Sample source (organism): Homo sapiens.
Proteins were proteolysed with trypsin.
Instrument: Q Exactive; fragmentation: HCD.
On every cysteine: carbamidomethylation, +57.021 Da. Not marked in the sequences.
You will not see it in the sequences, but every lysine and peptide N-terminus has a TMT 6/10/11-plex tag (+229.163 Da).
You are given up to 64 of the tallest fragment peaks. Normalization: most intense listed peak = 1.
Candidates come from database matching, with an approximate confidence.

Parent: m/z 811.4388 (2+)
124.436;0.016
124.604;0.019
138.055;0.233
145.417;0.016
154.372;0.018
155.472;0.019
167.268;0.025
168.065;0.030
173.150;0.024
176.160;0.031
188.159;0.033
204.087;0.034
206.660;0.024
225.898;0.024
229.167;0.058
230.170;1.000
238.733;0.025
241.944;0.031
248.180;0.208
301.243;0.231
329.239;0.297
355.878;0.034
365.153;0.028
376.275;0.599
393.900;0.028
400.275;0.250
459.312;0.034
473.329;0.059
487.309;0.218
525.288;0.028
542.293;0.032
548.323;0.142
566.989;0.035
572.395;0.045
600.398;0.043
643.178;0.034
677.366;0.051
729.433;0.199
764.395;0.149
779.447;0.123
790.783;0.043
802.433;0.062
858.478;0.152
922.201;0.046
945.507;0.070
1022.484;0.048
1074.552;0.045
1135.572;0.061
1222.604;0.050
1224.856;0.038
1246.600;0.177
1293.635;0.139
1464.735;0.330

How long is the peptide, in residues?
It has 11 residues.

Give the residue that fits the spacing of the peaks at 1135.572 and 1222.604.
The spacing comes out at 87.032. That corresponds to serine (S), residue mass 87.032.

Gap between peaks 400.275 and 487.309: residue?
Gap of 87.034 observed, consistent with residue mass 87.032 for serine (S).

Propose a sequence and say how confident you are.
VASLEESEGN(deam)K, probability 99%

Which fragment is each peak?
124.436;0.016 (unknown)
124.604;0.019 (unknown)
138.055;0.233 (unknown)
145.417;0.016 (unknown)
154.372;0.018 (unknown)
155.472;0.019 (unknown)
167.268;0.025 (unknown)
168.065;0.030 (unknown)
173.150;0.024 (unknown)
176.160;0.031 (unknown)
188.159;0.033 (unknown)
204.087;0.034 (unknown)
206.660;0.024 (unknown)
225.898;0.024 (unknown)
229.167;0.058 (unknown)
230.170;1.000 (whole tag)
238.733;0.025 (unknown)
241.944;0.031 (unknown)
248.180;0.208 (unknown)
301.243;0.231 (a1)
329.239;0.297 (b1)
355.878;0.034 (unknown)
365.153;0.028 (unknown)
376.275;0.599 (y1)
393.900;0.028 (unknown)
400.275;0.250 (b2)
459.312;0.034 (a3)
473.329;0.059 (unknown)
487.309;0.218 (b3)
525.288;0.028 (unknown)
542.293;0.032 (unknown)
548.323;0.142 (y3)
566.989;0.035 (unknown)
572.395;0.045 (a4)
600.398;0.043 (b4)
643.178;0.034 (unknown)
677.366;0.051 (y4)
729.433;0.199 (b5)
764.395;0.149 (y5)
779.447;0.123 (unknown)
790.783;0.043 (unknown)
802.433;0.062 (parent-18(2+))
858.478;0.152 (b6)
922.201;0.046 (unknown)
945.507;0.070 (b7)
1022.484;0.048 (y7)
1074.552;0.045 (b8)
1135.572;0.061 (y8)
1222.604;0.050 (y9)
1224.856;0.038 (unknown)
1246.600;0.177 (b10)
1293.635;0.139 (y10)
1464.735;0.330 (unknown)

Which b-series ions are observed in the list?
b1, b2, b3, b4, b5, b6, b7, b8 and b10.

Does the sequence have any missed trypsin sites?
No.

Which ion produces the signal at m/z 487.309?
The ion b3 accounts for m/z 487.309: the first 3 residues (VAS), charge 1+.

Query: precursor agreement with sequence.
Calc. m/z 811.4379, error +1.1 ppm.